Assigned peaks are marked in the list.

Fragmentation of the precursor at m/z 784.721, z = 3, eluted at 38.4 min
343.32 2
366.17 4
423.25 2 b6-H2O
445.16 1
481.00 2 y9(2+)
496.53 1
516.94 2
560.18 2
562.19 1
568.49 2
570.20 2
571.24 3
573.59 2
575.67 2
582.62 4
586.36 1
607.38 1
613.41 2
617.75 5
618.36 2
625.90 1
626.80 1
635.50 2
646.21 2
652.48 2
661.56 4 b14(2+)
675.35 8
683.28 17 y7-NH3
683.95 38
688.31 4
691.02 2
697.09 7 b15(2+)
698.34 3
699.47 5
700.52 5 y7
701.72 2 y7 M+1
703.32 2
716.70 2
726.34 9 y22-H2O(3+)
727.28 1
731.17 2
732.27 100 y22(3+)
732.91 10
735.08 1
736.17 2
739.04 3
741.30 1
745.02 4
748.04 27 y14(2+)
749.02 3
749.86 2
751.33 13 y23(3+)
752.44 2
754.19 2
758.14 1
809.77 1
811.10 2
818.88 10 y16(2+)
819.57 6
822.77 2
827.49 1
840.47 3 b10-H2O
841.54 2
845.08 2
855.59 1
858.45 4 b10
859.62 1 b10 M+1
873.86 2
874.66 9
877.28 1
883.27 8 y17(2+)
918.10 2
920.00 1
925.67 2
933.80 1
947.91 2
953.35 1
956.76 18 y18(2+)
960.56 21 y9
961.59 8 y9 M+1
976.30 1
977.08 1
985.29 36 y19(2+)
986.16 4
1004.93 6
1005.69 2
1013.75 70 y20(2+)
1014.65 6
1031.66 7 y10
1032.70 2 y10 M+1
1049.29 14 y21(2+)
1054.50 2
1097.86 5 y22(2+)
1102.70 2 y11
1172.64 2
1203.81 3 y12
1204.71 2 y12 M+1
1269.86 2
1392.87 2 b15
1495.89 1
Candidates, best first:
- TGPAGGFQAAPH[+57.0215]TAAPYSQAAPAR	moderate

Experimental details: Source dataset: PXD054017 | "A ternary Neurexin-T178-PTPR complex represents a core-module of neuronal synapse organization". Organisms in this study: Mus musculus and Rattus norvegicus. The sample: material: brain membrane fraction; treatment: affinity purification with anti-RTN4R; method: Orbitrap Elite, CID top10. The protein sample was treated with trypsin for digestion. Expect fragment mass errors of up to 0.5 m/z.